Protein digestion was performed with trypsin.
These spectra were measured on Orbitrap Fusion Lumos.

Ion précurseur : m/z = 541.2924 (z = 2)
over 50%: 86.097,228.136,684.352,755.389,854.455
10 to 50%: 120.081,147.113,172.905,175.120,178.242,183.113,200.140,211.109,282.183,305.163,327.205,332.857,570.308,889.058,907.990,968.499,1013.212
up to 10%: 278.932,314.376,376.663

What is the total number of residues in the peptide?
9 amino acid residues.

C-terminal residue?
R, arginine.

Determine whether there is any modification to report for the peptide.
None.

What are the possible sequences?
LNVANTFFR
ID confidence: 99%

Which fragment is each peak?
86.097: Imm-L/I, 120.081: Imm-F, 175.120: y1, 200.140: a2, 211.109: b2-17, 228.136: b2, 305.163: y2-17, 327.205: b3, 570.308: y4, 684.352: y5, 755.389: y6, 854.455: y7, 968.499: y8

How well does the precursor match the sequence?
Theoretical m/z 541.2931; mass error -1.3 ppm.

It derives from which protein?
TonB-dependent receptor (CTI18_07305, A0A2G8ICB1), residues 150 to 158 (shared; other genes: 12).

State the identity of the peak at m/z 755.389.
The peak at m/z 755.389 belongs to y6, i.e. the last 6 residues (ANTFFR), charge 1+.

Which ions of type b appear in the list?
b2 and b3.